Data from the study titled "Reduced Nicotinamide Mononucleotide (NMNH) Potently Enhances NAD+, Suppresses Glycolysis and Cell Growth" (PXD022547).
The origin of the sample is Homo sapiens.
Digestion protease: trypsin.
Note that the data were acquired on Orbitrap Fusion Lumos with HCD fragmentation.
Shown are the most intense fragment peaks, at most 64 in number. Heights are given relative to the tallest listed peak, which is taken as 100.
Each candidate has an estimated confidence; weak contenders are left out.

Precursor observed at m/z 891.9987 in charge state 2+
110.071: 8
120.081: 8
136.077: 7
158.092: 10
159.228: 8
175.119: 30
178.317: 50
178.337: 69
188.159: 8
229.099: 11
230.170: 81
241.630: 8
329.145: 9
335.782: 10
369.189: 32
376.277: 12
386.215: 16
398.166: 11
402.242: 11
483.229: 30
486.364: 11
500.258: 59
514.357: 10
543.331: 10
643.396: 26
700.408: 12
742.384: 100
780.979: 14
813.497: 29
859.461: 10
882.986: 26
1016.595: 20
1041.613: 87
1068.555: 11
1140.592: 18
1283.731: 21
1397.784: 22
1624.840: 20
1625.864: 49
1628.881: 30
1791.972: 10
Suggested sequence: [TMT6plex]-KGVEGLIDIENPNR
Chance of being right: 90%
Runners-up: K[TMT6plex]GVEGLIDIENPNR [5%]
Localization is not certain.
Molecular formula: C74[13C]4H132N21[15N]O25
Precursor error: -0.6 ppm
Bond coverage: 7 of 13
From protein: 28 kDa heat- and acid-stable phosphoprotein (PDAP1, Q13442)
Order taken from the database: K1-V3, G5-L6, I7-D8, I9-E10, P12-N13
Ions assigned (best match):
- y1-NH3, 158.092
- y1, 175.119
- whole tag, 230.170
- y3-NH3, 369.189
- y3, 386.215
- y4-NH3, 483.229
- a3, 486.364
- y4, 500.258
- b3, 514.357
- b4, 643.396
- y6, 742.384
- b6, 813.497
- precursor-H2O^2, 882.986
- b8, 1041.613
- y10, 1140.592
- b10, 1283.731
- b11, 1397.784